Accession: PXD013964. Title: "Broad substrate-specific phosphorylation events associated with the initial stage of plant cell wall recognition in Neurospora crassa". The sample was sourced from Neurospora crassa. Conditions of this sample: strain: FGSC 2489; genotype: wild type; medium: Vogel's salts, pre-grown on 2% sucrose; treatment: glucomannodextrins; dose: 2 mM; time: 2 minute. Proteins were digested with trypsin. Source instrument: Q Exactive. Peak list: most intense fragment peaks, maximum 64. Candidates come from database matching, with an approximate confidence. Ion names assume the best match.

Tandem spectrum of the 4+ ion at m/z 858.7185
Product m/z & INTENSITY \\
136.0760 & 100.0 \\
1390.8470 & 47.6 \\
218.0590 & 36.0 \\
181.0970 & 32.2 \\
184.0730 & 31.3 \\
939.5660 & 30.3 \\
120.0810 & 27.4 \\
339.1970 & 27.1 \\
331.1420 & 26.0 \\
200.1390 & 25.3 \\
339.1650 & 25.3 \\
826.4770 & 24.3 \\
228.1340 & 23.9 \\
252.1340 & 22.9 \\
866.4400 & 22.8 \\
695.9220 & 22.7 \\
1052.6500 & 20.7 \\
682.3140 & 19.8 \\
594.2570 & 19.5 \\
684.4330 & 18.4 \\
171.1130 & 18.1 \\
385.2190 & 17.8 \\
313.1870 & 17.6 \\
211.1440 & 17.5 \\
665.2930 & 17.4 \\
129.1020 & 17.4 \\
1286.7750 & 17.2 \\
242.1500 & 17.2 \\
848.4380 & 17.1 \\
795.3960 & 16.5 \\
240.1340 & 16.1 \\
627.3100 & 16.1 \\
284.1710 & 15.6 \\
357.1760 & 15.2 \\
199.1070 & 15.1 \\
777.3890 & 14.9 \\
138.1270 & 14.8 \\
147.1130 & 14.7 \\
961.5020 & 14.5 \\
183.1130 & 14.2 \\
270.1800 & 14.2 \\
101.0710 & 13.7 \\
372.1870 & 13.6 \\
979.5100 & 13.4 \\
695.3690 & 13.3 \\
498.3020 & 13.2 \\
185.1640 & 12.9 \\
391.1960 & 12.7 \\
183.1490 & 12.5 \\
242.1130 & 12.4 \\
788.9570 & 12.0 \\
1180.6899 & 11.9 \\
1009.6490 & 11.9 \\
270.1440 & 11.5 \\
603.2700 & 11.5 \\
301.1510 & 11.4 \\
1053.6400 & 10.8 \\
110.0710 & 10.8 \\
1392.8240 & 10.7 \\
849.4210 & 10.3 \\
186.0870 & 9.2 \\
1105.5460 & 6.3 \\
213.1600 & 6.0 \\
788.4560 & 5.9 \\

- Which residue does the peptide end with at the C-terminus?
  K (lysine).

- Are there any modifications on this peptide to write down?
  Negative.

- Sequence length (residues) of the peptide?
  32 amino acid residues.

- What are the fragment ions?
  - a1, 101.0710
- immonium H, 110.0710
- y1-H2O, 129.1020
- immonium Y, 136.0760
- y1, 147.1130
- internal-PT-CO, 171.1130
- internal-PT-H2O, 181.0970
- internal-LP-CO, 183.1490
- internal-NA, 186.0870
- internal-PT, 199.1070
- a2, 200.1390
- internal-LP, 211.1440
- b2, 228.1340
- internal-LQ, 242.1500
- internal-PTA-H2O, 252.1340
- internal-PTA, 270.1440
- y2, 284.1710
- internal-SVN, 301.1510
- internal-GALA, 313.1870
- internal-PTAS, 357.1760
- internal-ASVN, 372.1870
- y3, 385.2190
- b3, 391.1960
- y4, 498.3020
- b5-NH3, 594.2570
- b6-NH3, 665.2930
- b6, 682.3140
- y12²⁺, 695.9220
- b7-H2O, 777.3890
- y14²⁺, 788.4560
- b7, 795.3960
- y7, 826.4770
- b8-H2O, 848.4380
- b8-NH3, 849.4210
- b8, 866.4400
- y8, 939.5660
- b9-H2O, 961.5020
- b9, 979.5100
- y9, 1052.6500
- y10, 1180.6899
- y12, 1390.8470

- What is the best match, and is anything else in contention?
  * QVYYGALALPTASYTASVNAPLQILSQLLTHK: very high, 99%

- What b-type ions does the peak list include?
  b2, b3, b6, b7, b8 and b9.

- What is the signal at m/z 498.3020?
  For m/z 498.3020, the assignment is y4: the last 4 residues (LTHK), charge 1+.